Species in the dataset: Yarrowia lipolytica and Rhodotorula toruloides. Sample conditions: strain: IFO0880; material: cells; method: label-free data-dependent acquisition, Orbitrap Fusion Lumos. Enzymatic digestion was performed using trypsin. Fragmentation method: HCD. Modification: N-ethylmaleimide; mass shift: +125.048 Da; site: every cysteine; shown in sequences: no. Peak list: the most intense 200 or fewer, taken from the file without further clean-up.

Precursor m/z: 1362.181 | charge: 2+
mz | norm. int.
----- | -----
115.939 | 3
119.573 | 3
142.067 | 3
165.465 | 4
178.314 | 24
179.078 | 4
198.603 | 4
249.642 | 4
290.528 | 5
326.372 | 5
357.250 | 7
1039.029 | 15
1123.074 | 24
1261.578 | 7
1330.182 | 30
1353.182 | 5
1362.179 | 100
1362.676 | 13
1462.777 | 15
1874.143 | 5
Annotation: 357.25 y(3) +PLK | 1462.78 y(14) | 1039.03 y(20)²⁺ | 1123.07 y(22)²⁺ +PA | 1261.58 b(12) | 1330.18 precursor-CH4SO²⁺ | 1353.18 precursor-H2O²⁺ | 1362.18 precursor²⁺ | 1362.68 precursor²⁺ isotope
Ranking:
- SYVEPAPM(+15.99)PSSVPHVDELGVTSAPLK (60%)